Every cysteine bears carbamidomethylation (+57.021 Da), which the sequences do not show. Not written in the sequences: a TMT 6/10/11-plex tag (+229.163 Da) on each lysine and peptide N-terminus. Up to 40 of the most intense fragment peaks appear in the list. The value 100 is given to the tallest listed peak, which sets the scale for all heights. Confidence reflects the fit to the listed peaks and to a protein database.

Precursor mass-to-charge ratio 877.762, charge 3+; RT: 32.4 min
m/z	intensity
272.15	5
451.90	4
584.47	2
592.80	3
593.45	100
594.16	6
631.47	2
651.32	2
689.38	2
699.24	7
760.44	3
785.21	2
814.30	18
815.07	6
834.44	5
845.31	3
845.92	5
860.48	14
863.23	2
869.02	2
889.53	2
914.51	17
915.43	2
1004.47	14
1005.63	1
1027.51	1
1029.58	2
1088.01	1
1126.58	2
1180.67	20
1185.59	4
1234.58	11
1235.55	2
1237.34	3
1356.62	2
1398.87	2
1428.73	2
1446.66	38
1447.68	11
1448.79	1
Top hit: TETQAEDTEPDPGESKGEPR
Estimated confidence: 0.99
PTMs: only the fixed ones | Formula: C103[13C]8H177N27[15N]2O44 | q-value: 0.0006 | Precursor neutral mass: 2630.264 Da | Order not shown by the fragments: T1-Q4, T8-E9, P10-D11, P12-E14, S15-E18, P19-R20
What each peak is:
- y9^2+, 593.45
- b11, 1446.66
- b18^2+, 1180.67
- y13^2+, 814.30
- b7, 1004.47
- b9, 1234.58
- b11 M+1, 1447.68
- y11^2+, 699.24
- y2, 272.15
- y6^2+, 451.90
- y9, 1185.59
- b5, 760.44
- b11-H2O, 1428.73
- b6, 889.53
- b9 M+1, 1235.55
- b4, 689.38
- b7 M+1, 1005.63

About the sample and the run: The sample under study is from Homo sapiens. The sample: fraction: 2. The proteins had been digested by trypsin. The mass spectrometer used was Orbitrap Fusion Lumos, with CID as the fragmentation method. MS2 resolution: low (0.5 m/z tolerance).